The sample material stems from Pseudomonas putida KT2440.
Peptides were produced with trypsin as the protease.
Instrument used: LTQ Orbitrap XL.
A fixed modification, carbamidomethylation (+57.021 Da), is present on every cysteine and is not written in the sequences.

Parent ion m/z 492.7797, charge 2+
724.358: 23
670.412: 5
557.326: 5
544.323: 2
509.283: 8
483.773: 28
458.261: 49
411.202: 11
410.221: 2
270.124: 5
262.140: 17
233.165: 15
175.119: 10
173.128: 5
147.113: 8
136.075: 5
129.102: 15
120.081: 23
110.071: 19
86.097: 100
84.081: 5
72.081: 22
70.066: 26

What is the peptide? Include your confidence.
QWLVPVDK 0.99

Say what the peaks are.
70.066 imm. P
72.081 imm. V
84.081 imm. K-NH3
86.097 imm. L/I
129.102 y1-H2O
147.113 y1
262.140 y2
410.221 b3-H2O
411.202 b3-NH3
458.261 y4
483.773 prec-H2O^2+
509.283 b4-H2O
557.326 y5
670.412 y6

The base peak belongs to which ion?
For m/z 86.097, the assignment is imm. L/I: the immonium ion of leucine or isoleucine.

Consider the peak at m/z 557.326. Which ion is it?
For m/z 557.326, the assignment is y5: the last 5 residues (VPVDK), charge 1+.

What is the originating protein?
DEAD-box ATP-dependent RNA helicase RhpA (rhlE-I, Q88DQ7), residues 221 to 228.